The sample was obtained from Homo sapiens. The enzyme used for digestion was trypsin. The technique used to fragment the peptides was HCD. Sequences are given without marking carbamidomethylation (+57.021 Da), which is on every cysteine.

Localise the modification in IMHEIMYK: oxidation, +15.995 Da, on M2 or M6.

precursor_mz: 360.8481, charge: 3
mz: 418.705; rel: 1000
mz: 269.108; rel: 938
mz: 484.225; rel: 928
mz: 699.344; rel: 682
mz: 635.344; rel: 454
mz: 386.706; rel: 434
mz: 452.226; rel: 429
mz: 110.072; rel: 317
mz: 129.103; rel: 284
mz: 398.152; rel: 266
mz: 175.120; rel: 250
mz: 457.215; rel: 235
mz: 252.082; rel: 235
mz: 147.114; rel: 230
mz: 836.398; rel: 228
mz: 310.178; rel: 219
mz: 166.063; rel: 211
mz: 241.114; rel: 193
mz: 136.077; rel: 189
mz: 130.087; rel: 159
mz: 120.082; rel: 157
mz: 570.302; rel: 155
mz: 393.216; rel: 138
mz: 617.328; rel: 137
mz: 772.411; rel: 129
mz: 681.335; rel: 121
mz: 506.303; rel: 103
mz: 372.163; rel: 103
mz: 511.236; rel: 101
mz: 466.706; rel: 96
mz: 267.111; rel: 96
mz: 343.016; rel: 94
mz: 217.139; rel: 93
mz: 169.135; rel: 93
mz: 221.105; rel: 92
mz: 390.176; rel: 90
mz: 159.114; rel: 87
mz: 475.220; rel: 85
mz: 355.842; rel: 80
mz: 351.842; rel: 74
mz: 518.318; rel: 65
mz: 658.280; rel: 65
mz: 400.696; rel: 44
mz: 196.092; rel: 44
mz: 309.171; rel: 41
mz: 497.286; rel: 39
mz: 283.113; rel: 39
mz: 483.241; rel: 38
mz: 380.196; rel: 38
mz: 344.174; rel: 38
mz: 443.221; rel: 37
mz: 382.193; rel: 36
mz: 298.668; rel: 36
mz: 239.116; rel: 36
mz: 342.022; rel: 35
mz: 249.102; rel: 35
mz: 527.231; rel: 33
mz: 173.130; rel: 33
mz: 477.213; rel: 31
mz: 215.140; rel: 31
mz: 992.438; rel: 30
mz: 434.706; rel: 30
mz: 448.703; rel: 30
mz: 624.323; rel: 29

The site turns out to be M6: IMHEIM[+15.9949]YK. y6++ at 418.705, y3 at 457.215 and y5 at 699.344 can be matched with the modification on M6, but not with it on M2.

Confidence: very high
Fragment annotation: 418.705 = y6++; 269.108 = internal MH; 484.225 = y7++; 699.344 = y5; 635.344 = y5-CH4SO; 386.706 = y6-CH4SO++; 452.226 = y7-CH4SO++; 110.072 = imm. H; 129.103 = y1-H2O; 398.152 = internal MHE; 457.215 = y3; 147.114 = y1; 836.398 = y6; 310.178 = y2; 241.114 = internal MH-CO; 136.077 = imm. Y; 130.087 = y1-NH3; 570.302 = y4; 393.216 = y3-CH4SO; 681.335 = y5-H2O; 506.303 = y4-CH4SO; 511.236 = b4; 267.111 = internal HE; 217.139 = a2; 475.220 = y7-H2O++; 483.241 = a4; 380.196 = internal HEI; 382.193 = b3; 239.116 = internal HE-CO; 249.102 = internal HE-H2O; 527.231 = internal HEIM[+15.9949]; 624.323 = b5